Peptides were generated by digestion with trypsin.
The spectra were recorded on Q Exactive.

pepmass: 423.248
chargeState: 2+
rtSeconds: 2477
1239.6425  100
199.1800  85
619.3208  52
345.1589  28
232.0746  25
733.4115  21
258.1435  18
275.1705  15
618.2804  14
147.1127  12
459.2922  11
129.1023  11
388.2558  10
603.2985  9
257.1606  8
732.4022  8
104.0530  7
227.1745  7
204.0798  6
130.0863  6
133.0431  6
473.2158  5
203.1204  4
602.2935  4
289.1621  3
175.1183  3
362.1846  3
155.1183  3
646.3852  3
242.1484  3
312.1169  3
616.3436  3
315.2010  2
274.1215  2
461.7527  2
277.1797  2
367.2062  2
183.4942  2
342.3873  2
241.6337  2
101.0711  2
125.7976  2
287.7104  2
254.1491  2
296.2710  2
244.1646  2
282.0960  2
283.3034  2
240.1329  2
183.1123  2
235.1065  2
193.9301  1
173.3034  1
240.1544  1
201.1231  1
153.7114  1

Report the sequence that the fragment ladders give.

Precursor at m/z 423.248 and 2+, hence neutral mass 844.481 Da.

With water plus a proton (19.018) as the starting point, the y ladder from the C-terminus reads:
y1 147.1127: +128.0949 = K
y2 275.1705: +128.0578 = Q
y3 388.2558: +113.0853 = L/I
y4 459.2922: +71.0364 = A
y5 619.3208: +160.0286 = C(+57.02)
y6 732.4022: +113.0814 = L/I
Last y -> MH+ (whole peptide): 113.09 = L/I

The spectrum is assigned to LIC(cam)ALQK, calculated mass 844.484 Da. The steps do not tell L from I, so the letters chosen there are not shown by the ladders.

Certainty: 0.99
Fragment ions:
m/z 147.1127: y1+
m/z 275.1705: y2+
m/z 388.2558: y3+
m/z 459.2922: y4+
m/z 619.3208: y5+
m/z 732.4022: y6+
m/z 227.1745: b2+
m/z 129.1023: y1-H2O+
m/z 130.0863: y1-NH3+
m/z 257.1606: y2-H2O+
m/z 258.1435: y2-NH3+
m/z 602.2935: y5-NH3+
m/z 199.1800: a2+
m/z 204.0798: internal C(cam)A-CO
m/z 232.0746: internal C(cam)A
m/z 242.1484: internal LQ
m/z 274.1215: internal IC(cam)
m/z 345.1589: internal IC(cam)A
m/z 473.2158: internal C(cam)ALQ
m/z 101.0711: imm Q
m/z 133.0431: imm C(cam)